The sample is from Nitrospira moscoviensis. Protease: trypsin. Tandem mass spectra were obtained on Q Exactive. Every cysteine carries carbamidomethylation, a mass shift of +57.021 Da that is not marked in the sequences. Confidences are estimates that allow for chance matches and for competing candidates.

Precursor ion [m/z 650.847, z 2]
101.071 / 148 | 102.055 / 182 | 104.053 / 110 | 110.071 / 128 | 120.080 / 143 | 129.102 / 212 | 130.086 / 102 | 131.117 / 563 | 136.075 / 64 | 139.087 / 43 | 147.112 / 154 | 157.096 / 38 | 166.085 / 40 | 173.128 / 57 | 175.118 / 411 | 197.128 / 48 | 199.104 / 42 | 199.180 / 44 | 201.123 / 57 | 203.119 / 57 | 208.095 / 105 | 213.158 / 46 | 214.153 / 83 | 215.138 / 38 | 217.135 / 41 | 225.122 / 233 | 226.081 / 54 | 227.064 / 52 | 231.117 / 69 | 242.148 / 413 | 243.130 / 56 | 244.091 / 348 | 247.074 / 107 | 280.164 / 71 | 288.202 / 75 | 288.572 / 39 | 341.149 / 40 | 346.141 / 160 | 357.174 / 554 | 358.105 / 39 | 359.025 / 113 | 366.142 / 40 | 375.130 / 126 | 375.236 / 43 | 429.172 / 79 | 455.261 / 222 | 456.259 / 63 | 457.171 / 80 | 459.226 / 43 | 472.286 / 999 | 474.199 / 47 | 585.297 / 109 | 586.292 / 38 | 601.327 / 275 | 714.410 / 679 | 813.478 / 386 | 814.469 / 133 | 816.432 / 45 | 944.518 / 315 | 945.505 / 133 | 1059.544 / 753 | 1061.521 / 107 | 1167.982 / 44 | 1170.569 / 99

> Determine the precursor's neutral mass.
1299.679 Da = 2 × (m/z − 1.00728).

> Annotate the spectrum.
175.12 y1
288.20 y2
375.24 y3
472.29 y4
601.33 y5
714.41 y6
813.48 y7
944.52 y8
1059.54 y9
242.15 b2
357.17 b3
455.26 y4-NH3
1170.57 y10-NH3
585.30 y10-H2O 2+
225.12 b2-NH3
214.15 a2
173.13 int(SL-CO)
201.12 int(SL)
203.12 int(MV-CO)
213.16 int(VL)
215.14 int(LE-CO)
231.12 int(MV)
243.13 int(LE)
244.09 int(QD)
247.07 int(DM)
346.14 int(DMV)
375.13 int(QDM)
459.23 int(DMVL)
474.20 int(QDMV)
101.07 imm(Q)
102.06 imm(E)
104.05 imm(M)

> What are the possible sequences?
#1 IQDMVLEPSLR - 99%

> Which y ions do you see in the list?
y1, y2, y3, y4, y5, y6, y7, y8 and y9.